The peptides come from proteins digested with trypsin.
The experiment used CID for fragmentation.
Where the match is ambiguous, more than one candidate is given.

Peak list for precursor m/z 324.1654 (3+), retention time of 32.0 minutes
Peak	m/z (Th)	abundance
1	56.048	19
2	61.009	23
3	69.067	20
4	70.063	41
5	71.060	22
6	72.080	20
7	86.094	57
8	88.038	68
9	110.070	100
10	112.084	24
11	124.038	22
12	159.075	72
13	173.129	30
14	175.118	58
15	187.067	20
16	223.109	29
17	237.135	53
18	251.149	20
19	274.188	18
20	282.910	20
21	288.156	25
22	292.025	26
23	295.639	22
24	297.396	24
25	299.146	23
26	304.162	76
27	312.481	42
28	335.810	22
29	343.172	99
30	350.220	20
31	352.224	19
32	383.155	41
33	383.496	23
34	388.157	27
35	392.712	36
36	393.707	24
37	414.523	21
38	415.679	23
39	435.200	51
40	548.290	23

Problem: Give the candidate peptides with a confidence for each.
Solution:
  DAVHLMER	99%

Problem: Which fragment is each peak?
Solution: 72.080 immonium V | 86.094 immonium L/I | 88.038 a1 | 110.070 immonium H | 159.075 a2 | 175.118 y1 | 237.135 int VH | 251.149 int HL | 304.162 y2 | 343.172 y5²⁺ | 350.220 int VHL | 392.712 y6²⁺ | 435.200 y3 | 548.290 y4

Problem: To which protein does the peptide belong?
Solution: Replication factor C small subunit (rfc, M0J1E6), residues 293 to 300 (other genes whose proteins hold it: 1).

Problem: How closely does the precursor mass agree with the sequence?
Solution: The deviation from the calculated m/z of 324.1640 is +4.3 ppm.

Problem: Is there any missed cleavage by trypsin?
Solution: None present.

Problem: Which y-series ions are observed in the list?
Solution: y1, y2, y3, y4, y5 and y6.